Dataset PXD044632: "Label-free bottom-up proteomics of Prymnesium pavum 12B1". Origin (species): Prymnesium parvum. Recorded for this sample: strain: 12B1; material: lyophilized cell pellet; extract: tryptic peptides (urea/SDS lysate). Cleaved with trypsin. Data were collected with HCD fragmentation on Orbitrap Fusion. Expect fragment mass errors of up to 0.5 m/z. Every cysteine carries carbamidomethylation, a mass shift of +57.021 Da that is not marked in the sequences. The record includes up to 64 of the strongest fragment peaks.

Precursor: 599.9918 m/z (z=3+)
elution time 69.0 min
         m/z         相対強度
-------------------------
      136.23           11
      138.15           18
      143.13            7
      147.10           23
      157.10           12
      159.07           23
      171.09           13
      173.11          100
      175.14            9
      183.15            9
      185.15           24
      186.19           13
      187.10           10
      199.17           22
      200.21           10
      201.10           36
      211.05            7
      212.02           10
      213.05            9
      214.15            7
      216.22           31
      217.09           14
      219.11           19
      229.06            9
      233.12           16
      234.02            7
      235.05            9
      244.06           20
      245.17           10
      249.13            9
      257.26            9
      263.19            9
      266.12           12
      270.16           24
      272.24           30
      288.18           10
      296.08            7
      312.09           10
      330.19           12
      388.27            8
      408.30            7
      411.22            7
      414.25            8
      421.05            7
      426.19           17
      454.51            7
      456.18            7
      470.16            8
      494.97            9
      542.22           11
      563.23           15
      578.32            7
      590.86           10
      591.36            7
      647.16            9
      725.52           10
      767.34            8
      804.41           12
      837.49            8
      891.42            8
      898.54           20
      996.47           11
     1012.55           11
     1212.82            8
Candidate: [Acetyl]-SSLGAQTVNPNAEVLKK (0.99)
Mods: acetylation on the N-terminus
Calculated mass: 1796.9632 Da
Mass error: -5.4 ppm
Explained intensity: 16%
Backbone bonds with an ion: 7 of 16
Taxon: Prymnesium parvum
Peak labels:
  147.10 y1+
  138.15 y2++
  388.27 y3+
  898.54 y8+
  1012.55 y9+
  1212.82 y11+
  330.19 b3+
  257.26 y2-H2O+
  199.17 b2-H2O+
  312.09 b3-H2O+